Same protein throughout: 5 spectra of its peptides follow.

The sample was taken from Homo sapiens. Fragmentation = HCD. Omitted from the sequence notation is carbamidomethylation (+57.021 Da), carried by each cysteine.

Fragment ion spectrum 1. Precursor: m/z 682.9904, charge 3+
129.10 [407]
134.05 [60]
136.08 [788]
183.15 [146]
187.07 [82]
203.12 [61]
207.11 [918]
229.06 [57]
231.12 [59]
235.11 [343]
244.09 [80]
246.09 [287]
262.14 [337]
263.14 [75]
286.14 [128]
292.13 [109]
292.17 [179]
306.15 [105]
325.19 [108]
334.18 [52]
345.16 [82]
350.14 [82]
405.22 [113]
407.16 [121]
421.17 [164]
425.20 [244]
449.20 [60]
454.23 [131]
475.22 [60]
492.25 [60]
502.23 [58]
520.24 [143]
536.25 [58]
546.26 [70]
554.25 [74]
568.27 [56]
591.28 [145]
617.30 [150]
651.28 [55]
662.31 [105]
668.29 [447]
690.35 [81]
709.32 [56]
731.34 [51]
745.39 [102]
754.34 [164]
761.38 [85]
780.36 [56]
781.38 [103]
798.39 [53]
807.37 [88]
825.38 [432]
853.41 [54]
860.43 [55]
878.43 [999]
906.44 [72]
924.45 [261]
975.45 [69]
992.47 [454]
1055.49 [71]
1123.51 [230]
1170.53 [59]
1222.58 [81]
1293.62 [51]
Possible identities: {"AYGEVYAAVMNPINEYKD": 0.99}
Peaks accounted for: [(134.05, "y1"), (262.14, "y2"), (425.20, "y3"), (554.25, "y4"), (668.29, "y5"), (781.38, "y6"), (878.43, "y7"), (992.47, "y8"), (1123.51, "y9"), (1222.58, "y10"), (1293.62, "y11"), (235.11, "b2"), (292.13, "b3"), (421.17, "b4"), (520.24, "b5"), (754.34, "b7"), (825.38, "b8"), (924.45, "b9"), (1055.49, "b10"), (975.45, "y8-NH3"), (502.23, "b5-H2O"), (807.37, "b8-H2O"), (906.44, "b9-H2O"), (207.11, "a2"), (492.25, "a5"), (187.07, "GE internal"), (203.12, "VM-CO internal"), (231.12, "VM internal"), (244.09, "NE internal"), (246.09, "MN internal"), (263.14, "VY internal"), (286.14, "GEV internal"), (292.17, "YK internal"), (306.15, "YAA internal"), (325.19, "NPI internal"), (334.18, "VYA internal"), (345.16, "VMN internal"), (350.14, "YGE internal"), (405.22, "VYAA internal"), (407.16, "NEY internal"), (449.20, "YGEV internal"), (454.23, "PINE internal"), (617.30, "PINEY internal"), (745.39, "PINEYK internal"), (136.08, "imm. Y")]

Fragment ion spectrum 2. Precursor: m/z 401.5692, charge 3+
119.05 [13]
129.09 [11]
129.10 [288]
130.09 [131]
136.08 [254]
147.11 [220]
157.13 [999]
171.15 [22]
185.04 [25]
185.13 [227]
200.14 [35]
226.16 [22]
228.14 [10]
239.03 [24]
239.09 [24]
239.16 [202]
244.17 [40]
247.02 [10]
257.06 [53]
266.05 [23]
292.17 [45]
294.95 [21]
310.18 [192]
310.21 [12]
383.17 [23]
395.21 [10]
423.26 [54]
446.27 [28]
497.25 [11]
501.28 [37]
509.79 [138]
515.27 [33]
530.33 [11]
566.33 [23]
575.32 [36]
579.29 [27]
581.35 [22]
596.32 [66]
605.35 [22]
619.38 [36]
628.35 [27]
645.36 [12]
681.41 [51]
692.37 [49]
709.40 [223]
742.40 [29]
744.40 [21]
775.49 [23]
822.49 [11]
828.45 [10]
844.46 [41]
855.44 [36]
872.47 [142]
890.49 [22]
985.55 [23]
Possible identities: {"ALQDRPVLYK": 0.99}
Peaks accounted for: [(147.11, "y1"), (310.18, "y2"), (423.26, "y3"), (619.38, "y5"), (775.49, "y6"), (509.79, "y8 2+"), (566.33, "y9 2+"), (185.13, "b2"), (129.10, "y1-H2O"), (130.09, "y1-NH3"), (292.17, "y2-H2O"), (501.28, "y8-NH3 2+"), (157.13, "a2"), (310.21, "PVL internal"), (136.08, "imm. Y")]

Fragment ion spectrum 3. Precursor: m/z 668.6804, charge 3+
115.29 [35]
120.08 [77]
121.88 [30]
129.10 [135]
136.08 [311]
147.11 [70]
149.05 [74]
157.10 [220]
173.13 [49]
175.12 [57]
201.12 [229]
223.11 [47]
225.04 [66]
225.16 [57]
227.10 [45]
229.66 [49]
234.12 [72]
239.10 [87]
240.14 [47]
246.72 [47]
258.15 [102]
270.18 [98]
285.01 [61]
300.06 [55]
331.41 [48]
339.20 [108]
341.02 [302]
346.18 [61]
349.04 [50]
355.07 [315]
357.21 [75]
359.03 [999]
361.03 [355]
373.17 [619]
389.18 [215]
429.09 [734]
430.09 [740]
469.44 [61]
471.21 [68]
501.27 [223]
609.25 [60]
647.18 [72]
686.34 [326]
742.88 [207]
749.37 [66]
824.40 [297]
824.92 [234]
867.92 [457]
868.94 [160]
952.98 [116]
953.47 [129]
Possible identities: {"VGLSYIYNTVQQHKPEQ": 0.99}
Peaks accounted for: [(373.17, "y3"), (501.27, "y4"), (686.34, "y11 2+"), (742.88, "y12 2+"), (824.40, "y13 2+"), (867.92, "y14 2+"), (952.98, "y16 2+"), (157.10, "b2"), (270.18, "b3"), (357.21, "b4"), (749.37, "y6-NH3"), (339.20, "b4-H2O"), (129.10, "a2"), (240.14, "GLS-H2O internal"), (258.15, "GLS internal"), (136.08, "imm. Y")]

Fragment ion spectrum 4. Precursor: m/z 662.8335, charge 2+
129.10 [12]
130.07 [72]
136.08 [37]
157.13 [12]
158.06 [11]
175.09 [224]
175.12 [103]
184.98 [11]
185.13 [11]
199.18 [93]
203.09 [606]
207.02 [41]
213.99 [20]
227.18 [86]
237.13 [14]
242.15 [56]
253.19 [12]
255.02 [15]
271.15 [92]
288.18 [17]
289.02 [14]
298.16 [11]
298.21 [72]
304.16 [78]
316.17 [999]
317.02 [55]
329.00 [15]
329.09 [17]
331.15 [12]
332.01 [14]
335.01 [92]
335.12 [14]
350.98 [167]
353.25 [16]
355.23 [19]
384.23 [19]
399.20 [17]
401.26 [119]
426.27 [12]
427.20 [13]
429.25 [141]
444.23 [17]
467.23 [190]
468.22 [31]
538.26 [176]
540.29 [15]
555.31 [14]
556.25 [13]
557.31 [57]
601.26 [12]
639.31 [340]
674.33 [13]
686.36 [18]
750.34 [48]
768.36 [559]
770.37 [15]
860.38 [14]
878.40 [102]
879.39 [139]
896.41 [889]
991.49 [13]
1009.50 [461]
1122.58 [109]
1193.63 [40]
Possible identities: {"MALLQETAYER": 0.99}
Peaks accounted for: [(175.12, "y1"), (304.16, "y2"), (467.23, "y3"), (538.26, "y4"), (639.31, "y5"), (768.36, "y6"), (896.41, "y7"), (1009.50, "y8"), (1122.58, "y9"), (203.09, "b2"), (316.17, "b3"), (429.25, "b4"), (557.31, "b5"), (686.36, "b6"), (750.34, "y6-H2O"), (878.40, "y7-H2O"), (879.39, "y7-NH3"), (991.49, "y8-H2O"), (298.16, "b3-H2O"), (540.29, "b5-NH3"), (770.37, "b7-NH3"), (175.09, "a2"), (288.18, "a3"), (401.26, "a4"), (157.13, "AL-CO internal"), (185.13, "AL internal"), (199.18, "LL-CO internal"), (227.18, "LL internal"), (242.15, "LQ internal"), (298.21, "ALL internal"), (355.23, "LLQ internal"), (426.27, "ALLQ internal"), (136.08, "imm. Y")]

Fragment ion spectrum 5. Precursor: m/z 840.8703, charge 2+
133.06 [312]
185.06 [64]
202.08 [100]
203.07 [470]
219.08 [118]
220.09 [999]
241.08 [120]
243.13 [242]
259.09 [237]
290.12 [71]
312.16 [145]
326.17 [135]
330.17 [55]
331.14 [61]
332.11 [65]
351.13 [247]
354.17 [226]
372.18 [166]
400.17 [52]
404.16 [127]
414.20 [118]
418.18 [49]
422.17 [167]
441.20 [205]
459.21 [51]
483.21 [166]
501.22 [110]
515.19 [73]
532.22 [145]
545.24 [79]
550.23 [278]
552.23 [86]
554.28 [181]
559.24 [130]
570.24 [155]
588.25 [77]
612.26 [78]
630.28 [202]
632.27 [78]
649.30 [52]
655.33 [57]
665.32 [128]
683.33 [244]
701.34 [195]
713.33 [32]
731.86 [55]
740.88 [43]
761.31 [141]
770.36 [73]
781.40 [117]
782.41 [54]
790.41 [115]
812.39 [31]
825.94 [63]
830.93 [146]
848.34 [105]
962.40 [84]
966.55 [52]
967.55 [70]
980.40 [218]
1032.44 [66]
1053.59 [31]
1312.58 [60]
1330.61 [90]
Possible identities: {"EELESISEDVQAMSN": 0.99}
Peaks accounted for: [(133.06, "y1"), (220.09, "y2"), (351.13, "y3"), (422.17, "y4"), (550.23, "y5"), (649.30, "y6"), (980.40, "y9"), (259.09, "b2"), (372.18, "b3"), (501.22, "b4"), (588.25, "b5"), (701.34, "b6"), (1032.44, "b9"), (1330.61, "b12"), (202.08, "y2-H2O"), (203.07, "y2-NH3"), (404.16, "y4-H2O"), (532.22, "y5-H2O"), (632.27, "y6-NH3"), (962.40, "y9-H2O"), (241.08, "b2-H2O"), (354.17, "b3-H2O"), (483.21, "b4-H2O"), (570.24, "b5-H2O"), (683.33, "b6-H2O"), (770.36, "b7-H2O"), (219.08, "MS internal"), (243.13, "EL internal"), (290.12, "AMS internal"), (312.16, "LES-H2O internal"), (330.17, "LES internal"), (331.14, "QAM internal"), (332.11, "SED internal"), (414.20, "DVQA internal"), (418.18, "QAMS internal"), (459.21, "ELES internal")]

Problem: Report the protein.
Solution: Conserved oligomeric Golgi complex subunit 6 (COG6, Q9Y2V7).

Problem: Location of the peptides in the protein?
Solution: EELESISEDVQAMSN (99-113), MALLQETAYER (215-225), ALQDRPVLYK (254-263), VGLSYIYNTVQQHKPEQ (548-564), AYGEVYAAVMNPINEYKD (623-640).

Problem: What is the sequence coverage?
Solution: That is 71 of 657 residues, so 11%.